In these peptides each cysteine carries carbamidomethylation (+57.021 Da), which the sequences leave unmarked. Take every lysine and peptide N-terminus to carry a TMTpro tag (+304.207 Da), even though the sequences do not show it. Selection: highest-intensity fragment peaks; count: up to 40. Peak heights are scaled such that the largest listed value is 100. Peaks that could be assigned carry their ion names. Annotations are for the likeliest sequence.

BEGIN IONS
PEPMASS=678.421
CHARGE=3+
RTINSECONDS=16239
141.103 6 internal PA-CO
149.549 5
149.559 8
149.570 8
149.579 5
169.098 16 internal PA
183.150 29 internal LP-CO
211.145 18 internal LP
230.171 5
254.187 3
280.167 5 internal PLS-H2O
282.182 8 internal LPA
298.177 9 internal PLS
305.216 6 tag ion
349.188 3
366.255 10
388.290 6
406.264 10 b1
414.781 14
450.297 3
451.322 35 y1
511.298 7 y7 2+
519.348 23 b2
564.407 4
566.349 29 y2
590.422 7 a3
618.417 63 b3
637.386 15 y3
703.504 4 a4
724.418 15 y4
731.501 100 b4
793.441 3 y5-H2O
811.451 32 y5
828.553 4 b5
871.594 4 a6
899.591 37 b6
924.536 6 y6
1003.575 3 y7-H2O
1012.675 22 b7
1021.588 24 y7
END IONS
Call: TLVLPALPLSSADK
Match confidence: secure
Mods: only the fixed ones; Calculated monoisotopic mass: 2032.2429 Da; Explained intensity: 88%; From protein: CD109 antigen (Cd109, Q8R422); Observed mass: 2032.241 Da

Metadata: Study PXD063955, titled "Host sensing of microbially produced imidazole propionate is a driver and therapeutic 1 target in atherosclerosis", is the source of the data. The sample material stems from Mus musculus. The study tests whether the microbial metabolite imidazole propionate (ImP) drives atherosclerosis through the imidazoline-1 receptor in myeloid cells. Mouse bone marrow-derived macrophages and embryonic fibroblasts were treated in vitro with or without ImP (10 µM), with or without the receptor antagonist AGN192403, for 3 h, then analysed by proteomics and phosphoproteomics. Protease for the digest: trypsin. Run on Orbitrap Fusion, fragmented with HCD.